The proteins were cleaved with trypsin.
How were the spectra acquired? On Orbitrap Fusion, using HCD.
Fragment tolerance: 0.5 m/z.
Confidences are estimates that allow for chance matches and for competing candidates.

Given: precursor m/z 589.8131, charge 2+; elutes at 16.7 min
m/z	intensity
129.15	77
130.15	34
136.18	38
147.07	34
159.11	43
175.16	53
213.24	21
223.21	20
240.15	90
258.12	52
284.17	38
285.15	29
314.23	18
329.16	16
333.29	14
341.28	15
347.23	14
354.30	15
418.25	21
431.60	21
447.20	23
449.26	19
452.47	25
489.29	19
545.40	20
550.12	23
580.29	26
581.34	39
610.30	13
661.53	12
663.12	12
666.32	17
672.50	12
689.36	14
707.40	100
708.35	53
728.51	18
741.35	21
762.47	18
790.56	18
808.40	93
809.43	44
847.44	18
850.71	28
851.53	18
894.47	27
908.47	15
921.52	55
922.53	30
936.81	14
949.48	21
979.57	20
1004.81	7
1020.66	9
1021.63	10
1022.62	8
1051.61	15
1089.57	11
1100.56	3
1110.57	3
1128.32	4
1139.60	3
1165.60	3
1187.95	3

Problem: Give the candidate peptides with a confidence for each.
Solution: ASVLTPYYHK
ID confidence: secure, 99%
Next best: nothing close

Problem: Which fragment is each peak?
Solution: y5+ 707.40, y6+ 808.40, b3-H2O+ 240.15, y1-H2O+ 129.15, y7+ 921.52, y5+ M+1 708.35, b3+ 258.12, y6+ M+1 809.43, b2+ 159.11, y2+ 284.17, imm Y 136.18, y1+ 147.07, y7+ M+1 922.53, y3+ 447.20, y5++ 354.30, y5-H2O+ 689.36, y4+ 610.30, y9-H2O+ 1089.57, y8+ 1020.66